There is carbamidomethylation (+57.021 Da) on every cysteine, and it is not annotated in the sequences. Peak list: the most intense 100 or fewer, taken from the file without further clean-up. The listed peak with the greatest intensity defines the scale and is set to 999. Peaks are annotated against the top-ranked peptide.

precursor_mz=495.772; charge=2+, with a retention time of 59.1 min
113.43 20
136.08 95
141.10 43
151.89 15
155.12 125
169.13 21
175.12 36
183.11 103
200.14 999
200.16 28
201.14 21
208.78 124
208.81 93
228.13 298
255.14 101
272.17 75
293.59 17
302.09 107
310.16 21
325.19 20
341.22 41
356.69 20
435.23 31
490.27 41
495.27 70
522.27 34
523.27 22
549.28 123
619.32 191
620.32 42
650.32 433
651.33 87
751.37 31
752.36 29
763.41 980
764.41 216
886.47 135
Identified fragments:
ion	m/z
Imm-Y	136.08
y1	175.12
a2	200.14
a2 13C	201.14
b2	228.13
y2-NH3	255.14
y2	272.17
b3	341.22
y3	435.23
y4	549.28
y5	650.32
y5 13C	651.33
y6	763.41
y6 13C	764.41
Call: NILTNYPR (0.99)
Calculated mass: 989.5294 Da | Intensity explained: 72% | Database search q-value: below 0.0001 | Taxon: Liquorilactobacillus hordei | Precursor neutral mass: 989.529 Da

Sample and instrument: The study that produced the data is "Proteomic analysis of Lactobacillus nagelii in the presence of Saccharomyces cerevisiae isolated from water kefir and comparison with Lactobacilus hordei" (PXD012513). The sample: organism: Liquorilactobacillus hordei; strain: TMW 1.1822; material: whole culture cells; treatment: none (single culture); time: 10 hour; medium: water kefir medium. The digest was prepared with trypsin. Fragment spectra were generated by HCD and measured on Q Exactive HF.